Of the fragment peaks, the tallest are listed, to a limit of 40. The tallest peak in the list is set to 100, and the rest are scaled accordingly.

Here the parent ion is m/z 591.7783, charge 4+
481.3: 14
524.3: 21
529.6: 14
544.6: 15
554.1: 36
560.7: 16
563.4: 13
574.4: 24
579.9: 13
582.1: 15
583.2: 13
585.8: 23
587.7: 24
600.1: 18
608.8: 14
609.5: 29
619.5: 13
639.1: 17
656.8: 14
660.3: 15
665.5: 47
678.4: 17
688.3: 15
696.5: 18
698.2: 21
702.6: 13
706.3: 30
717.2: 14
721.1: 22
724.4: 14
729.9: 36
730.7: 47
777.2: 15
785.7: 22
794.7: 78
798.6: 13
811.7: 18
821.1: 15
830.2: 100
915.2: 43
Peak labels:
- y5, 574.4
- y10++, 608.8
- y11++, 665.5
- b6-H2O, 688.3
- y6, 702.6
- b6, 706.3
- y12++, 729.9
- b7, 777.2
- y13++, 794.7
- y14++, 830.2
- y16++, 915.2
Peptide: NC(cam)TC(cam)GLAEELEQEKKSSQPR, probability 99%
Chemical formula: C94H158N30O37S2; Error: -0.2 ppm; Intensity explained: 43%; Organism: Pogona vitticeps

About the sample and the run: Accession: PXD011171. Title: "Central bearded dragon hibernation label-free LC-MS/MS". Source organism: Pogona vitticeps. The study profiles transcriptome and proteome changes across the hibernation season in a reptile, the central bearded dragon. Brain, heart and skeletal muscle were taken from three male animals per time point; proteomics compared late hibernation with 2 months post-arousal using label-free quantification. Tissue homogenized in RIPA buffer with protease inhibitors, trypsin digestion, nanoLC C18 60 min gradient, Orbitrap Fusion Lumos positive DDA, HCD with ion-trap MS2, label-free quantification, Mascot search. Proteolytic enzyme: trypsin. Instrument for these spectra: Orbitrap Fusion Lumos. Fragment masses are of low resolution, good to about 0.5 m/z.